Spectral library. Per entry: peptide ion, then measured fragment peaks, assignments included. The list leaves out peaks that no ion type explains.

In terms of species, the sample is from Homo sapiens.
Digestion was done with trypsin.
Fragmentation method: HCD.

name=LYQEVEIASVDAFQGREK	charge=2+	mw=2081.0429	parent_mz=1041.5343
# mz	int %	annotation
101.072	35.7	imm(Q)
120.081	14.8	imm(F)
129.103	51.7	y1-H2O
130.087	36.8	y1-NH3
136.076	41.5	imm(Y)
147.113	37.1	y1
201.123	10.7	internal EV-CO
215.138	10.7	internal EI-CO
229.119	9.7	internal EV
243.136	17.1	internal EI
249.160	39.1	a2
258.109	42.9	internal QE
277.155	34.8	b2
292.131	17.6	internal YQ
342.206	10.2	internal VEI
357.177	15.7	internal QEV
405.214	45.8	b3
421.172	10.3	internal YQE
534.258	47.6	b4
617.333	11.6	y5
633.327	35.8	b5
762.366	20.3	b6
764.397	12.9	y6
835.453	65.7	y7
894.947	19.4	b16-H2O++
903.443	14.7	y16++
950.463	37.6	y8
1015.498	41.5	b9-H2O
1136.578	66.7	y10
1207.612	100.0	y11
1320.676	49.9	y12
1449.724	50.3	y13
1450.720	60.2	y13 13C
$$$$
How sure: near certain, 99%

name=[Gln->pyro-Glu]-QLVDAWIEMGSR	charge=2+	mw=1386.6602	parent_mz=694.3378
# mz	int %	annotation
101.072	15.6	imm(Q)
102.056	10.0	imm(E)
104.053	9.1	imm(M)
112.087	7.3	imm(R-NH3)
158.093	20.4	y1-NH3
159.077	7.6	internal DA-CO
159.092	84.0	imm(W)
175.119	57.3	y1
185.165	31.5	internal LV-CO
187.071	6.5	internal DA
197.129	18.4	a2
213.160	20.1	internal LV
215.103	55.1	internal VD
215.137	9.4	internal IE-CO
225.123	7.8	b2
243.133	9.4	internal IE
245.126	8.0	y2-NH3
258.124	6.8	internal AW
262.151	7.6	y2
286.140	21.9	internal VDA
296.197	22.7	a3
302.146	12.6	y3-NH3
319.174	24.6	y3
324.192	43.3	b3
328.188	15.2	internal LVD
373.152	9.0	internal DAW
411.223	7.3	a4
433.188	9.3	y4-NH3
439.219	94.1	b4
450.214	51.8	y4
510.255	30.2	b5
561.246	10.5	y5-H2O
579.256	70.2	y5
692.340	100.0	y6
696.334	19.3	b6
878.420	70.6	y7
949.450	18.9	y8
1064.481	18.5	y9
$$$$
How sure: near certain, 99%

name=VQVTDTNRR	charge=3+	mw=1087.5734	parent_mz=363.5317
# mz	int %	annotation
101.070	6.1	imm(Q)
112.086	2.4	imm(R-NH3)
175.119	11.1	y1
189.088	1.7	internal TD-CO
200.139	12.4	a2
211.108	7.3	b2-NH3
217.082	1.5	internal TD
228.134	15.0	b2
273.659	23.0	y4++
331.172	4.9	y5++
357.859	1.9	prec-NH3+++
381.696	32.1	y6++
431.230	100.0	y7++
486.256	10.4	y8-H2O++
486.747	62.4	y8-NH3++
495.259	86.2	y8++
529.286	3.1	y4-NH3
644.319	6.3	b6
745.358	9.3	y6-NH3
762.385	6.4	y6
$$$$
How sure: near certain, 99%